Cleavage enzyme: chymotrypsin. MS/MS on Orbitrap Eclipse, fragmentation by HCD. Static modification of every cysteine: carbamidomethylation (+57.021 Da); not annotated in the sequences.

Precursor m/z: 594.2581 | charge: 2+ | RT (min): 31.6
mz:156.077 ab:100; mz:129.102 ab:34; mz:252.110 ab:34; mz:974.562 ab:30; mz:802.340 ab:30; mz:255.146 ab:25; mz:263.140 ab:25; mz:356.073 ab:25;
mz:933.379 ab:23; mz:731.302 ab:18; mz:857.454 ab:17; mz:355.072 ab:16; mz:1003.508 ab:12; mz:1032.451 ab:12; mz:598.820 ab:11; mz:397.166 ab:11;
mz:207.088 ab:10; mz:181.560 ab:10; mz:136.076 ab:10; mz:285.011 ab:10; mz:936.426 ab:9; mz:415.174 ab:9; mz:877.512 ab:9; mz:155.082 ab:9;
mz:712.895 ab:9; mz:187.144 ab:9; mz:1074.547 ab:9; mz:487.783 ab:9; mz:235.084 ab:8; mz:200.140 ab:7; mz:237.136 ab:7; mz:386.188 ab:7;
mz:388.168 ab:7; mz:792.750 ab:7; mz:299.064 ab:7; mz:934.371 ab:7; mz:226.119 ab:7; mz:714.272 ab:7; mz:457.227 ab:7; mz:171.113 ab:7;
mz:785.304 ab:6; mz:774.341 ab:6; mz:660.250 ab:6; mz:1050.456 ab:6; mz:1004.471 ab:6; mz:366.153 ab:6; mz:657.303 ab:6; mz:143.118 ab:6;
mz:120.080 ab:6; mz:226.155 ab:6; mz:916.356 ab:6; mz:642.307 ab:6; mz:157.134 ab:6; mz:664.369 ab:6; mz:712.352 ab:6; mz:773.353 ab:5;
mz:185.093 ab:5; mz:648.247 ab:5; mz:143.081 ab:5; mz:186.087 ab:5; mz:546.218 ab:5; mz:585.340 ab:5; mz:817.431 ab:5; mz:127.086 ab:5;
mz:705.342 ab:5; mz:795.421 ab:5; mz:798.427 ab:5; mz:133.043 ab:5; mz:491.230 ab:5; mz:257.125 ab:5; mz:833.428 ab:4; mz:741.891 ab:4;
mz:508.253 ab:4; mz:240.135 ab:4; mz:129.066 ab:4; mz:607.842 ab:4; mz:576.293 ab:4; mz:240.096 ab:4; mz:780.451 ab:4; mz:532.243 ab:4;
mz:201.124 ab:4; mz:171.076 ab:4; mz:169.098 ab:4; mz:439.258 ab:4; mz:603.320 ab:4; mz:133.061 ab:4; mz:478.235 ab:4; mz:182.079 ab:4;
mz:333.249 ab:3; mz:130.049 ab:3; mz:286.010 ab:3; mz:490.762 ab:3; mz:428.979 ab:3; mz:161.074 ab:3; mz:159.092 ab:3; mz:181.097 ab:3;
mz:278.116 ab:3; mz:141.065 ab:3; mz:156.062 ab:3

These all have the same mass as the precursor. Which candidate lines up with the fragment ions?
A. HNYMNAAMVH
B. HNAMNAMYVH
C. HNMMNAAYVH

A fits best.

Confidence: 0.99
Fragment assignments: 136.076 -> immonium Y; 156.077 -> y1; 235.084 -> b2-NH3; 237.136 -> y2-H2O; 252.110 -> b2; 255.146 -> y2; 257.125 -> internal NAA; 366.153 -> b6(2+); 386.188 -> y3; 388.168 -> internal MNAA; 397.166 -> b3-H2O; 415.174 -> b3; 457.227 -> y4; 546.218 -> b4; 642.307 -> y6; 660.250 -> b5; 714.272 -> b6-NH3; 731.302 -> b6; 773.353 -> y7; 774.341 -> a7; 785.304 -> b7-NH3; 802.340 -> b7; 916.356 -> b8-NH3; 933.379 -> b8; 936.426 -> y8; 1032.451 -> b9; 1050.456 -> y9